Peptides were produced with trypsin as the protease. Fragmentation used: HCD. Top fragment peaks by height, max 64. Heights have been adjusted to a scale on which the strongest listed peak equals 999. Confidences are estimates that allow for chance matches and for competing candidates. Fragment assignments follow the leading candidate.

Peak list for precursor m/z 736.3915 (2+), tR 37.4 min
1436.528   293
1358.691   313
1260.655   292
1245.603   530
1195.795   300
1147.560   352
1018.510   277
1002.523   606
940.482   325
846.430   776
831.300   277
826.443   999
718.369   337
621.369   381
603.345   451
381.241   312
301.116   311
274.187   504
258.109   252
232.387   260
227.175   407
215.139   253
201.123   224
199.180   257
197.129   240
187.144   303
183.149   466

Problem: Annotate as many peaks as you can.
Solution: 199.180 a2, 201.123 internal-SL, 227.175 b2, 274.187 y2, 301.116 internal-DQG, 603.345 y5, 718.369 y6, 846.430 y7, 1002.523 y9, 1245.603 y11, 1358.691 y12

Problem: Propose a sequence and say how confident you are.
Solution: ILDQGVQDSLEVR [almost certain]

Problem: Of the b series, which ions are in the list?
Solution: b2.